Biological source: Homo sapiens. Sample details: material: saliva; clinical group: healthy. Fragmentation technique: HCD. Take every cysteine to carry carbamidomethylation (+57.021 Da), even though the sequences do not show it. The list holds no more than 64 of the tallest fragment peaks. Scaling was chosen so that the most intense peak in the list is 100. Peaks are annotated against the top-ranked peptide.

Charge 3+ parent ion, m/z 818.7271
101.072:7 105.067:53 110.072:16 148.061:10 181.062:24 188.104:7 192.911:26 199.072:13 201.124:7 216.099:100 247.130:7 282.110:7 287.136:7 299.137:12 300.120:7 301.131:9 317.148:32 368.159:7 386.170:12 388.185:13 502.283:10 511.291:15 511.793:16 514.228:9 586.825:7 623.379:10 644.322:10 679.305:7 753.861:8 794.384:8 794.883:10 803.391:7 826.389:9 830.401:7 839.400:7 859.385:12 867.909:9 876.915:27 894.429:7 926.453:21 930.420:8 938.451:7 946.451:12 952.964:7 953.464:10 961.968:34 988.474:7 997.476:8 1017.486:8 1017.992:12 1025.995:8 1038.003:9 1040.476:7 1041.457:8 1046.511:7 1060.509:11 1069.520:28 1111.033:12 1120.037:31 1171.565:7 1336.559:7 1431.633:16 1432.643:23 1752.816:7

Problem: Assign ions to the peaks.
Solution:
148.06 y1 +E
247.13 y2 +V
859.39 y8
930.42 y9 +A
1171.57 y11 +IQ
826.39 y16^2
1752.82 y17 +T
876.92 y17^2
926.45 y18^2 +V
961.97 y19^2 +A
1026.00 y20^2 +Q
1069.52 y21^2 +S
1120.04 y22^2 +T
216.10 b2 +SQ
317.15 b3 +T
803.39 b8
1040.48 y10-H2O
1041.46 y10-NH3
867.91 y17-H2O^2
952.96 y19-H2O^2
953.46 y19-NH3^2
1017.49 y20-NH3^2
1060.51 y21-H2O^2
1111.03 y22-H2O^2
199.07 b2-NH3
299.14 b3-H2O
300.12 b3-NH3
386.17 b4-H2O
514.23 b5-H2O
188.10 a2
201.12 internal-VT
287.14 internal-SQA
368.16 internal-HTE
388.19 internal-TSQA
101.07 Imm-Q
110.07 Imm-H
1017.99 y20-NH3^2 iso1

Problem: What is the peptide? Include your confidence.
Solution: SQTSQAVTGGHTQIQAGSHTETVE
Estimated probability: 99%
Other candidates: none